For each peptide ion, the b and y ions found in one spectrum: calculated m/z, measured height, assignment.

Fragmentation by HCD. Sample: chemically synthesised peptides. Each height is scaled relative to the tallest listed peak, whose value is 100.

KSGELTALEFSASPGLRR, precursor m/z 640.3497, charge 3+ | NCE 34
-----
| 175.12 | 14 | "y1"
| 216.13 | 4 | "b2"
| 299.69 | 3 | "y5(2+)"
| 343.21 | 3 | "y6(2+)"
| 402.20 | 3 | "b4"
| 422.24 | 2 | "y8(2+)"
| 495.78 | 13 | "y9(2+)"
| 501.33 | 1 | "y4"
| 515.28 | 2 | "b5"
| 560.30 | 5 | "y10(2+)"
| 598.38 | 5 | "y5"
| 616.33 | 2 | "b6"
| 616.84 | 7 | "y11(2+)"
| 652.36 | 11 | "y12(2+)"
| 685.41 | 4 | "y6"
| 687.37 | 5 | "b7"
| 702.88 | 24 | "y13(2+)"
| 759.43 | 24 | "y14(2+)"
| 800.45 | 2 | "b8"
| 823.95 | 7 | "y15(2+)"
| 852.46 | 41 | "y16(2+)"
| 895.97 | 100 | "y17(2+)"
| 929.49 | 3 | "b9"
| 990.55 | 3 | "y9"
| 1119.59 | 2 | "y10"
-----

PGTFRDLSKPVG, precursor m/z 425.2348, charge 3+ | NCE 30
-----
| 155.08 | 18 | "b2"
| 175.11 | 9 | "y2"
| 256.13 | 4 | "b3"
| 272.16 | 100 | "y3"
| 280.15 | 3 | "b5(2+)"
| 337.67 | 12 | "b6(2+)"
| 358.20 | 5 | "y7(2+)"
| 394.21 | 6 | "b7(2+)"
| 437.72 | 7 | "b8(2+)"
| 487.29 | 4 | "y5"
| 501.77 | 55 | "b9(2+)"
| 509.79 | 7 | "y9(2+)"
| 550.30 | 3 | "b10(2+)"
| 559.30 | 1 | "b5"
| 560.31 | 21 | "y10(2+)"
| 588.82 | 86 | "y11(2+)"
| 600.37 | 3 | "y6"
| 674.33 | 4 | "b6"
| 715.40 | 1 | "y7"
| 787.41 | 6 | "b7"
| 874.44 | 11 | "b8"
| 1002.54 | 1 | "b9"
-----

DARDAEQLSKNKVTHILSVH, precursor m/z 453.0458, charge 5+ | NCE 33
-----
| 156.08 | 100 | "y1"
| 187.07 | 6 | "b2"
| 229.60 | 3 | "b4(2+)"
| 255.15 | 7 | "y2"
| 265.12 | 3 | "b5(2+)"
| 284.68 | 2 | "y5(2+)"
| 329.64 | 6 | "b6(2+)"
| 342.18 | 11 | "y3"
| 343.17 | 9 | "b3"
| 353.21 | 13 | "y6(2+)"
| 393.67 | 2 | "b7(2+)"
| 403.73 | 8 | "y7(2+)"
| 425.92 | 4 | "y11(3+)"
| 454.93 | 22 | "y12(3+)"
| 455.26 | 40 | "y4"
| 458.20 | 22 | "b4"
| 492.63 | 20 | "y13(3+)"
| 517.31 | 4 | "y9(2+)"
| 529.24 | 35 | "b5"
| 535.31 | 5 | "y14(3+)"
| 565.29 | 6 | "b15(3+)"
| 568.35 | 12 | "y5"
| 574.33 | 7 | "y10(2+)"
| 578.33 | 3 | "y15(3+)"
| 638.38 | 4 | "y11(2+)"
| 658.28 | 21 | "b6"
| 681.90 | 6 | "y12(2+)"
| 705.40 | 4 | "y6"
| 738.44 | 1 | "y13(2+)"
| 786.34 | 7 | "b7"
| 806.45 | 5 | "y7"
| 905.52 | 2 | "y8"
-----

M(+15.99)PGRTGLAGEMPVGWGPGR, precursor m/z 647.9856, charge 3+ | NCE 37
-----
| 175.12 | 33 | "y1"
| 329.19 | 6 | "y3"
| 365.19 | 7 | "b7(2+)"
| 386.21 | 23 | "y4"
| 413.22 | 7 | "y8(2+)"
| 429.22 | 7 | "b9(2+)"
| 493.74 | 11 | "b10(2+)"
| 572.29 | 16 | "y5"
| 616.29 | 7 | "b6"
| 629.32 | 71 | "y6"
| 728.38 | 31 | "y7"
| 729.37 | 17 | "b7"
| 800.41 | 8 | "b8"
| 825.44 | 100 | "y8"
| 857.43 | 13 | "b9"
| 956.48 | 10 | "y9"
| 986.47 | 47 | "b10"
| 1117.51 | 13 | "b11"
| 1142.54 | 6 | "y11"
-----

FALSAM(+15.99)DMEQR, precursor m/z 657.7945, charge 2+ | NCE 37
-----
| 175.12 | 44 | "y1"
| 219.11 | 100 | "b2"
| 303.18 | 43 | "y2"
| 332.20 | 6 | "b3"
| 413.17 | 5 | "y6(2+)"
| 419.23 | 3 | "b4"
| 432.22 | 13 | "y3"
| 448.68 | 2 | "y7(2+)"
| 563.26 | 54 | "y4"
| 678.29 | 45 | "y5"
| 825.32 | 21 | "y6"
| 896.36 | 20 | "y7"
| 983.39 | 46 | "y8"
| 1096.48 | 8 | "y9"
-----

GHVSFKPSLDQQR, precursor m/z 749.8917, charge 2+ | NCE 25
-----
| 175.12 | 5 | "y1"
| 195.09 | 29 | "b2"
| 294.16 | 44 | "b3"
| 381.19 | 17 | "b4"
| 431.24 | 25 | "y3"
| 528.26 | 14 | "b5"
| 546.26 | 3 | "y4"
| 603.32 | 5 | "y10(2+)"
| 652.85 | 30 | "y11(2+)"
| 656.35 | 38 | "b6"
| 662.84 | 2 | "b12(2+)"
| 721.38 | 3 | "y12(2+)"
| 746.38 | 3 | "y6"
| 843.43 | 100 | "y7"
| 971.53 | 24 | "y8"
| 1068.55 | 14 | "b10"
| 1118.60 | 14 | "y9"
| 1205.63 | 48 | "y10"
| 1304.70 | 13 | "y11"
-----

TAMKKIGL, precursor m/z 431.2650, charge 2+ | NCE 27
-----
| 132.10 | 8 | "y1"
| 173.09 | 62 | "b2"
| 189.12 | 17 | "y2"
| 345.22 | 62 | "y6(2+)"
| 365.72 | 4 | "b7(2+)"
| 380.74 | 79 | "y7(2+)"
| 430.30 | 33 | "y4"
| 558.40 | 54 | "y5"
| 560.32 | 8 | "b5"
| 673.41 | 12 | "b6"
| 689.44 | 100 | "y6"
| 760.47 | 12 | "y7"
-----

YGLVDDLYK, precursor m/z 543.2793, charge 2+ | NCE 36
-----
| 147.11 | 35 | "y1"
| 221.09 | 96 | "b2"
| 310.18 | 91 | "y2"
| 334.18 | 25 | "b3"
| 423.26 | 42 | "y3"
| 538.29 | 47 | "y4"
| 548.27 | 2 | "b5"
| 653.31 | 83 | "y5"
| 663.30 | 5 | "b6"
| 752.38 | 97 | "y6"
| 776.38 | 3 | "b7"
| 865.47 | 34 | "y7"
| 922.49 | 100 | "y8"
-----

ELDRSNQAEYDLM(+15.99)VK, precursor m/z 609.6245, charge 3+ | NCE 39
-----
| 147.11 | 81 | "y1"
| 243.13 | 10 | "b2"
| 246.18 | 90 | "y2"
| 393.22 | 75 | "y3"
| 422.20 | 6 | "b7(2+)"
| 506.30 | 71 | "y4"
| 514.26 | 17 | "b4"
| 621.33 | 75 | "y5"
| 657.31 | 6 | "y11(2+)"
| 715.34 | 100 | "b6"
| 784.39 | 44 | "y6"
| 843.40 | 62 | "b7"
| 913.43 | 17 | "y7"
| 914.43 | 35 | "b8"
| 1043.48 | 17 | "b9"
-----

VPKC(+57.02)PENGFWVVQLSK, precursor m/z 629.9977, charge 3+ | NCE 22
-----
| 147.11 | 5 | "y1"
| 197.13 | 5 | "b2"
| 234.14 | 10 | "y2"
| 337.22 | 6 | "y6(2+)"
| 347.23 | 10 | "y3"
| 356.18 | 3 | "b6(2+)"
| 413.20 | 5 | "b7(2+)"
| 430.26 | 38 | "y7(2+)"
| 441.71 | 7 | "b8(2+)"
| 475.29 | 15 | "y4"
| 485.25 | 4 | "b4"
| 503.79 | 11 | "y8(2+)"
| 515.24 | 48 | "b9(2+)"
| 574.36 | 61 | "y5"
| 589.32 | 2 | "y10(2+)"
| 608.28 | 44 | "b10(2+)"
| 657.82 | 28 | "b11(2+)"
| 673.42 | 71 | "y6"
| 707.35 | 7 | "b12(2+)"
| 711.35 | 7 | "b6"
| 771.38 | 2 | "b13(2+)"
| 782.38 | 3 | "y13(2+)"
| 825.39 | 8 | "b7"
| 827.92 | 7 | "b14(2+)"
| 846.43 | 16 | "y14(2+)"
| 859.50 | 100 | "y7"
| 882.41 | 11 | "b8"
| 894.96 | 41 | "y15(2+)"
| 1006.57 | 6 | "y8"
| 1029.48 | 24 | "b9"
| 1063.59 | 7 | "y9"
| 1215.56 | 2 | "b10"
-----